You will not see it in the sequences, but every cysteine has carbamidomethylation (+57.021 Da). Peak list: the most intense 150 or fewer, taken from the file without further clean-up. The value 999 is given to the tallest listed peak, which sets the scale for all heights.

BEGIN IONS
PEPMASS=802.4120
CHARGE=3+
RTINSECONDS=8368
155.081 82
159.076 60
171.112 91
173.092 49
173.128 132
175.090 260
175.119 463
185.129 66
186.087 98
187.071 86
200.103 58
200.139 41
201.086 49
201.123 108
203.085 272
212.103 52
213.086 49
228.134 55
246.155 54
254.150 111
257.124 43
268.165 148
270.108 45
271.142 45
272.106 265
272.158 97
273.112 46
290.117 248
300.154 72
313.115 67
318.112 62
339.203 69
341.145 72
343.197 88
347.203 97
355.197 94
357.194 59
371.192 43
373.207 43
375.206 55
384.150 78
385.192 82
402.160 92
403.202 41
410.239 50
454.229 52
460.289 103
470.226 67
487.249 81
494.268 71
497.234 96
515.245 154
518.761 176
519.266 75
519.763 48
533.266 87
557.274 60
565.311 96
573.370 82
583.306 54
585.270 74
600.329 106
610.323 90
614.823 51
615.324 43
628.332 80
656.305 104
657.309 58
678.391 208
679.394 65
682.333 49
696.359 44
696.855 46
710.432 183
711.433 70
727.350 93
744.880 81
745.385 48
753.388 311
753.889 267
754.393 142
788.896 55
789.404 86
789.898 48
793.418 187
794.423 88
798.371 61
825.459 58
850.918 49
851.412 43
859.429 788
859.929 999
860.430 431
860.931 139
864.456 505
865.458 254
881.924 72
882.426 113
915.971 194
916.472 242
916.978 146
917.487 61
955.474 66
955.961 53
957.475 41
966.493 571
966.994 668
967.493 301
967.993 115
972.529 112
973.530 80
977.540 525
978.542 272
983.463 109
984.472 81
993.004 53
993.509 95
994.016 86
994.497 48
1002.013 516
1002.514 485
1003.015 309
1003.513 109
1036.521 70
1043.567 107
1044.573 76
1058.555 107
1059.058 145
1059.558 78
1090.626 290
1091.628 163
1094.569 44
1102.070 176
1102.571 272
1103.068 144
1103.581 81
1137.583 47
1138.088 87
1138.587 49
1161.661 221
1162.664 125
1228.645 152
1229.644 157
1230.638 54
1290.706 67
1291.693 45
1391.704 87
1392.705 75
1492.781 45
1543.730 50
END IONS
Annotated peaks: a2 (175.090); y1 (175.119); b2 (203.085); int(ASL-18) (254.150); b3-18 (272.106); int(ASL) (272.158); b3-18 isotope (273.112); b3 (290.117); int(PDQ) (341.145); int(ASLA) (343.197); int(SLAT) (373.207); a4 (375.206); b4-18 (385.192); b4 (403.202); int(LPDQ) (454.229); y9^2 (518.761); y9^2 isotope (519.266); y9^2 2nd isotope (519.763); y5 (533.266); b6-18 (557.274); y13-17^2 (744.880); y13-17^2 isotope (745.385); y13^2 (753.388); y13^2 isotope (753.889); y13^2 2nd isotope (754.393); y15-17^2 (850.918); y15^2 (859.429); y15^2 isotope (859.929); y15^2 2nd isotope (860.430); y15^2 3rd isotope (860.931); y16^2 (915.971); y16^2 isotope (916.472); y16^2 2nd isotope (916.978); y16^2 3rd isotope (917.487); y17^2 (966.493); y17^2 isotope (966.994); y17^2 2nd isotope (967.493); y17^2 3rd isotope (967.993); y18-18^2 (993.004); y18-18^2 isotope (993.509); y18-18^2 2nd isotope (994.016); y18^2 (1002.013); y18^2 isotope (1002.514); y18^2 2nd isotope (1003.015); y18^2 3rd isotope (1003.513); y9 (1036.521); y20^2 (1102.070); y20^2 isotope (1102.571); y20^2 2nd isotope (1103.068); y21^2 (1137.583); y21^2 isotope (1138.088); y21^2 2nd isotope (1138.587)
Best match: MASLATLPDQLLDRAFETAADR 0.99
Modified residues: none; Molecular formula: C103H169N29O35S; Theoretical neutral mass: 2404.2057 Da; Cleavages seen: 11 of 21; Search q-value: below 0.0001; Source protein: Uncharacterized protein (SPO2223, Q5LRA6); Position in protein: 104-125; Protein's organism: Ruegeria pomeroyi; Neutral mass: 2404.214 Da
Likely interfering peptide: MADPGLAAAQGLEAFGEGQYGQAFDHLLTAR [z=4] - y2 (246.155); b3 (318.112); y3 (347.203); y4 (460.289); y5 (573.370); b6 (585.270); b7 (656.305); y6 (710.432); y7 (825.459); y8 (972.529); b11 (983.463); y9 (1043.567); y11 (1228.645); y12 (1391.704)

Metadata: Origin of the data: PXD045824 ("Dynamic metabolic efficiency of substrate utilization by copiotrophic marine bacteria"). Species in the dataset: Alteromonas macleodii and Ruegeria pomeroyi DSS-3. Protease for the digest: trypsin. Instrument | Orbitrap Fusion.